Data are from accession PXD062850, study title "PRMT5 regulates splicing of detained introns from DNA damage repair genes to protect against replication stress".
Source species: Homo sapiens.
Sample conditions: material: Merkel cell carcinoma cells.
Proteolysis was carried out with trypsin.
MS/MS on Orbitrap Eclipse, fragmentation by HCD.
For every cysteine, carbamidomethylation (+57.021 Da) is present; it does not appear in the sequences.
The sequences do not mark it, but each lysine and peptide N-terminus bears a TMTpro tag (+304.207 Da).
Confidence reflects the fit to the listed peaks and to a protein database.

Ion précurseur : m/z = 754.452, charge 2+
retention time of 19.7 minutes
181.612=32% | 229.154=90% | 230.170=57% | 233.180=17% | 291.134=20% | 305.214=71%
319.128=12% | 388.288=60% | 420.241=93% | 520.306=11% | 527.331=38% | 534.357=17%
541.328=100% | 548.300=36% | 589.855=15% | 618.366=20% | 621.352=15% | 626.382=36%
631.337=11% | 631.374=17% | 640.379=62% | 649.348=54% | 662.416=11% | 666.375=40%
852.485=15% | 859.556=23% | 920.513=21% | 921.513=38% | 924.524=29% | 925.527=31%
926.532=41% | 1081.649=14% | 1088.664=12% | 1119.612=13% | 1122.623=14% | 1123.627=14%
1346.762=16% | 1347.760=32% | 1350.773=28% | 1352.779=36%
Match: DQTKPTPL (confident, 98%)
Chemical formula: C55[13C]14H116N12[15N]4O20
Bonds covered: 6 of 7
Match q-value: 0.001
From protein: U4/U6 small nuclear ribonucleoprotein Prp3 (PRPF3, O43395)
Residues: 249-256
Observed mass: 1506.889 Da
Fragment annotation:
ion	m/z
y2	229.154
cleaved tag	305.214
b1	420.241
a2	520.306
internal TK	534.357
b4(2+)	541.328
b2	548.300
b5(2+)	589.855
a3	621.352
b3-18	631.337
b6-18(2+)	631.374
b6(2+)	640.379
b3	649.348
internal QTK	662.416
y5	859.556
b4	1081.649
y7	1088.664